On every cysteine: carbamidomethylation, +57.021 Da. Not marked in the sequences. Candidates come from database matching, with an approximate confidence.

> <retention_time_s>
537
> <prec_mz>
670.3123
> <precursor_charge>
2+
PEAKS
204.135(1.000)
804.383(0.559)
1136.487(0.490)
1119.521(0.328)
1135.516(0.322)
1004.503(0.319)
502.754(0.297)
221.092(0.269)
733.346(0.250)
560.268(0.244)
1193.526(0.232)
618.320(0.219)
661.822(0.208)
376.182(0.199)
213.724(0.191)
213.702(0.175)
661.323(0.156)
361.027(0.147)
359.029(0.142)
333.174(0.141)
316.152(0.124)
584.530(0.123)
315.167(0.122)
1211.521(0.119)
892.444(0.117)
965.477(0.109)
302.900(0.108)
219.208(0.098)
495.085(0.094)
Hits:
1. GYDK(lac)ADREEGK 75%
2. none of these 25%
Neutral mass: 1338.610 Da
Ions assigned: 204.135 y2 | 333.174 y3 | 618.320 y5 | 733.346 y6 | 804.383 y7 | 1004.503 y8 | 502.754 y8^2+ | 1119.521 y9 | 560.268 y9^2+ | 221.092 b2 | 1136.487 b9 | 315.167 y3-18 | 316.152 y3-17

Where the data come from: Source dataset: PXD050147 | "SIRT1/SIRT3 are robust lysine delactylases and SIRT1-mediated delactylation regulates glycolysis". Source species: Homo sapiens. Experimental condition: strain: HepG2; material: cells; health: hepatoblastoma; genotype: SIRT1 knockout; extract: lysine lactylation peptide enrichment (pan anti-Kla). Proteins were proteolysed with trypsin. How were the spectra acquired? On Q Exactive HF, using HCD.